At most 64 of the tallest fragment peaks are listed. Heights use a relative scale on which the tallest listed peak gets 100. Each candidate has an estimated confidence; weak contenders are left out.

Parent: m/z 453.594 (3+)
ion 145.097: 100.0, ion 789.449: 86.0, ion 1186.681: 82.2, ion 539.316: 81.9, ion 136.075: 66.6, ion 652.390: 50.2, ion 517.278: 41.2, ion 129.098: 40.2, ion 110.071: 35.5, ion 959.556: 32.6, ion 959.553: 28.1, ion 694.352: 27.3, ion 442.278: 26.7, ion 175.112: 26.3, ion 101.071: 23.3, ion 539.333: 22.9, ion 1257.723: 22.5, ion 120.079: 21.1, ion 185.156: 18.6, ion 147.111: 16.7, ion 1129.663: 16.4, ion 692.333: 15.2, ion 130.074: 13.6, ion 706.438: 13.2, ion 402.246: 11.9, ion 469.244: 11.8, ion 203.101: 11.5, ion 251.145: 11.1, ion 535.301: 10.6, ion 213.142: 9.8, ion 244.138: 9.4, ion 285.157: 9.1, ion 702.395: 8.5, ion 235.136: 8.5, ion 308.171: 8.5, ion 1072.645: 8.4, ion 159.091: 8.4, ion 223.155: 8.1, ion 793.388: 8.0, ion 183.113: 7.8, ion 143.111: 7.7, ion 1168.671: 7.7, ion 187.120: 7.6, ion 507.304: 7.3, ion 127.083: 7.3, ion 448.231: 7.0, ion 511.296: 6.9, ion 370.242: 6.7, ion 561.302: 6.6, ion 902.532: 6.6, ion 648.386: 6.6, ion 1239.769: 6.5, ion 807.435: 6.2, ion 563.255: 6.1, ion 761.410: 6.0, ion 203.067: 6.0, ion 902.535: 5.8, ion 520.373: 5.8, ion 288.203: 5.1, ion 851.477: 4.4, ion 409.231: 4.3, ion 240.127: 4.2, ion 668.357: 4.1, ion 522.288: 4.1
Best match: TAGGIGLHIHNIR - near certain, 99%
Elemental formula: C59H99N21O16
Monoisotopic mass: 1357.7579 Da
Backbone bonds with an ion: 10 of 12
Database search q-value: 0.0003
Order not fixed by the main ion series: I9-H10, I12-R13
Fragment assignments: 110.071 immonium H | 145.097 a2 | 285.157 int GGIG | 288.203 y2 | 308.171 int GLH | 402.246 y3 | 652.390 y5 | 789.449 y6 | 902.532 y7 | 959.553 y8 | 1072.645 y9 | 1129.663 y10 | 1186.681 y11 | 1257.723 y12

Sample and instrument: Cleaved with trypsin.